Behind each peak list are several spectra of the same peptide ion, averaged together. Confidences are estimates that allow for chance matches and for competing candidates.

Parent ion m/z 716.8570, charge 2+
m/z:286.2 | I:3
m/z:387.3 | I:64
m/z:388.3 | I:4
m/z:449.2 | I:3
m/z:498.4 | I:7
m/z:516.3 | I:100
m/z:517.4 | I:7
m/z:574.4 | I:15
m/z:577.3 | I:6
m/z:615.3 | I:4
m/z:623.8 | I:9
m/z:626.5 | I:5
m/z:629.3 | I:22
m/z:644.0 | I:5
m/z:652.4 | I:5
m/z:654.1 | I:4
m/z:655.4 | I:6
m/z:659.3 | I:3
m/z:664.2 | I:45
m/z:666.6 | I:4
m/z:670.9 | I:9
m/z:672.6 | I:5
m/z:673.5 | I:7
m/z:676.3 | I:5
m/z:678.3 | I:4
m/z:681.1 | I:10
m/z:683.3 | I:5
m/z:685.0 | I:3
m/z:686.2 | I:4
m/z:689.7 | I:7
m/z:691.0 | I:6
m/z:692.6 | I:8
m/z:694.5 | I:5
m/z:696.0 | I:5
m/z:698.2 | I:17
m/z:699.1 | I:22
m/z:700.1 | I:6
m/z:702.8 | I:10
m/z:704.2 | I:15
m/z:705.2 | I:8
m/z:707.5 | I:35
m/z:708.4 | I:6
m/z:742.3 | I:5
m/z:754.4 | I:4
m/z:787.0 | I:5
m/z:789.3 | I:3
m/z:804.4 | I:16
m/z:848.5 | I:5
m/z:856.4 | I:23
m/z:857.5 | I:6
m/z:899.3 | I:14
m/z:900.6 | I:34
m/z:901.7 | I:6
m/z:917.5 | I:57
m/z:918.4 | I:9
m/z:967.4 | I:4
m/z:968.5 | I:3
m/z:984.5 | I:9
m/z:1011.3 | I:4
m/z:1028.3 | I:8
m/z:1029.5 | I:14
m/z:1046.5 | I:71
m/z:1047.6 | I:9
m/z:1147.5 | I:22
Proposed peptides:
* DAVYQNLIEPDR, high, 99%
Modified residues: none; Molecular formula: C62H97N17O22; Calculated mass: 1431.6994 Da; Source protein: Vacuolar transporter chaperone complex subunit 2 (vtc2, O13718); Protein's organism: Schizosaccharomyces pombe; Residues the ladder does not order: P10-R12
Fragment assignments: 286.2 (b3), 387.3 (y3), 388.3 (y3 isotope), 449.2 (b4), 516.3 (y4), 517.4 (y4 isotope), 574.4 (y9²⁺), 577.3 (b5), 623.8 (y10²⁺), 629.3 (y5), 659.3 (y11²⁺), 707.5 (precursor-H2O²⁺), 742.3 (y6), 804.4 (b7), 856.4 (y7), 857.5 (y7 isotope), 917.5 (b8), 918.4 (b8 isotope), 967.4 (y8-NH3), 968.5 (y8-NH3 isotope), 984.5 (y8), 1029.5 (b9-NH3), 1046.5 (b9), 1047.6 (b9 isotope), 1147.5 (y9)

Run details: Taxonomy: Schizosaccharomyces pombe. Fragmentation mode: CID. Fragment m/z values are accurate only to about 0.5.